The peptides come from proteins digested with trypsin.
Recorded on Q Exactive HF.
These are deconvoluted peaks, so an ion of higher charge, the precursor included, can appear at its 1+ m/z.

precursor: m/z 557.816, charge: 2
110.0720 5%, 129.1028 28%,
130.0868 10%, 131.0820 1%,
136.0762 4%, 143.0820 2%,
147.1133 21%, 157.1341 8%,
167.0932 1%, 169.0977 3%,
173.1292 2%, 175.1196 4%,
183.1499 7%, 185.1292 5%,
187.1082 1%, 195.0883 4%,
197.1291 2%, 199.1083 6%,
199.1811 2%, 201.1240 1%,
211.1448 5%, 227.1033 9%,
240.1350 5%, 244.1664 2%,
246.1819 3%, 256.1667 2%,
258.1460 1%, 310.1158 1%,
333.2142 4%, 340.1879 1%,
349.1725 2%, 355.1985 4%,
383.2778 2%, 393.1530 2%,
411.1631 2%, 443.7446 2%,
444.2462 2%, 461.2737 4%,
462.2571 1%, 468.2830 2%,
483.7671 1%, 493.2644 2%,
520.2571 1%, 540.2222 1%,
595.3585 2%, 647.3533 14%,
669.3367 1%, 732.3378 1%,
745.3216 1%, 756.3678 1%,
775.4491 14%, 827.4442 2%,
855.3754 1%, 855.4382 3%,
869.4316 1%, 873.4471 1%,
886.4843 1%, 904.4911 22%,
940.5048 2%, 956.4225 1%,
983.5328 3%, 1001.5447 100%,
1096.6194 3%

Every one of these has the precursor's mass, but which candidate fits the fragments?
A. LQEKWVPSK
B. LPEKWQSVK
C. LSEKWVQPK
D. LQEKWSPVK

Option: B; peptide: LPEKWQSVK.

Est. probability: 99%
Assigned peaks:
mz,ion
1001.54,y8
129.10,y1-H2O
904.49,y7
147.11,y1
775.45,y6
647.35,y5
130.09,y1-NH3
227.10,internal-PE
183.15,a2
199.11,internal-PE-CO
211.14,b2
240.14,internal-EK-H2O
333.21,y3
355.20,internal-PEK
461.27,y4
983.53,y8-H2O
169.10,internal-SV-H2O
246.18,y2
444.25,y4-NH3
468.28,b4
443.74,y7-H2O^2+
340.19,b3
258.15,internal-EK
187.11,internal-SV
669.34,internal-PEKWQ
886.48,y7-H2O
756.37,internal-PEKWQS